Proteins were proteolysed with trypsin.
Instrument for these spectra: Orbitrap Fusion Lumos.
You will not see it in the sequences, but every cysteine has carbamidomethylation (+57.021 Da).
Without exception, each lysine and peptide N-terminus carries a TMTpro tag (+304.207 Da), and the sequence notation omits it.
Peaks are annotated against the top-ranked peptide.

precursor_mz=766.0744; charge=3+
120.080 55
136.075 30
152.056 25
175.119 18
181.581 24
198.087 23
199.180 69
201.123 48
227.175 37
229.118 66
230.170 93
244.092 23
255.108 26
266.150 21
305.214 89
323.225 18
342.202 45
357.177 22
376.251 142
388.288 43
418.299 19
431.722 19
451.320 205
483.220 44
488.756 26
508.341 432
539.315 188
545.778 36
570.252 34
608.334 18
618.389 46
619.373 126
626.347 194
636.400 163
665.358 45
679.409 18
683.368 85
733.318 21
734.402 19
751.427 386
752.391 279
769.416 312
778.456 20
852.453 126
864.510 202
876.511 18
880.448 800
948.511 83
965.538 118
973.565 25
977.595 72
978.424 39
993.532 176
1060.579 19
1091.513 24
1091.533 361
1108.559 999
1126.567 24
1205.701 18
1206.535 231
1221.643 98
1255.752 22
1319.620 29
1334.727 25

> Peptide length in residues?
Number of residues: 15.

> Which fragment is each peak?
136.075 = Imm-Y | 199.180 = int(IL-CO) | 201.123 = int(ID-CO) | 227.175 = int(IL) | 229.118 = int(ID) | 244.092 = int(DQ) | 305.214 = whole tag | 342.202 = int(IDI) | 357.177 = int(QID) | 376.251 = b1 | 451.320 = y1 | 508.341 = y2 | 539.315 = b2 | 608.334 = b3-H2O | 618.389 = y3-H2O | 619.373 = y3-NH3 | 626.347 = b3 | 636.400 = y3 | 665.358 = b4-H2O | 683.368 = b4 | 734.402 = y4-NH3 | 751.427 = y4 | 752.391 = b5-H3PO4 | 864.510 = y5 | 880.448 = b6-H3PO4 | 977.595 = y6 | 978.424 = b6 | 993.532 = b7-H3PO4 | 1091.513 = b7 | 1108.559 = b8-H3PO4 | 1205.701 = y8 | 1206.535 = b8 | 1221.643 = b9-H3PO4 | 1319.620 = b9 | 1334.727 = b10-H3PO4

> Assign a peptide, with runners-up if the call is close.
#1 AYSGS(+79.97)QIDILIDQGK (99%)

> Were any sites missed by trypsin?
None.